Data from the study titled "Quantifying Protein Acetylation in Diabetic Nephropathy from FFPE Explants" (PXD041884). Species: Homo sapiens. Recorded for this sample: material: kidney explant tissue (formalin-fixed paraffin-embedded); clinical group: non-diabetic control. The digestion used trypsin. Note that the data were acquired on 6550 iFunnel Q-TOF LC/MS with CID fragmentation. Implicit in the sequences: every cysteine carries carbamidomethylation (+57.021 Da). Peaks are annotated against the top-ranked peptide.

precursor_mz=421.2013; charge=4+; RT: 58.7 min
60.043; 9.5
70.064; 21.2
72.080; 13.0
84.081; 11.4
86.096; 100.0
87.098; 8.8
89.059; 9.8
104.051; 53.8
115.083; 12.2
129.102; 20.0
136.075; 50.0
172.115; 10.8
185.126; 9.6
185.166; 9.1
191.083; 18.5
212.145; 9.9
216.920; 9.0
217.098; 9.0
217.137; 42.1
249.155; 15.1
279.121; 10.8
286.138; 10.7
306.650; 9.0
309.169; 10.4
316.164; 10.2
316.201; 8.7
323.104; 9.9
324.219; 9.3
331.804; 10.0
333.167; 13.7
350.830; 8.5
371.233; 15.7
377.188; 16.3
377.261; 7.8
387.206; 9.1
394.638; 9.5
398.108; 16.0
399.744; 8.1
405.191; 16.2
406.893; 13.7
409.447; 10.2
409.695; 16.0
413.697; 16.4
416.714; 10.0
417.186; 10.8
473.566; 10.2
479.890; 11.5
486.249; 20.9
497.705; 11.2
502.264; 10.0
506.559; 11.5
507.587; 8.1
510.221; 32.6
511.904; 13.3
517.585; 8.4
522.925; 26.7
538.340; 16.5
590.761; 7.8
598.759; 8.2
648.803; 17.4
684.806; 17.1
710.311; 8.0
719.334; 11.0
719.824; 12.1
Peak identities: no ion series assigned
Match: unidentified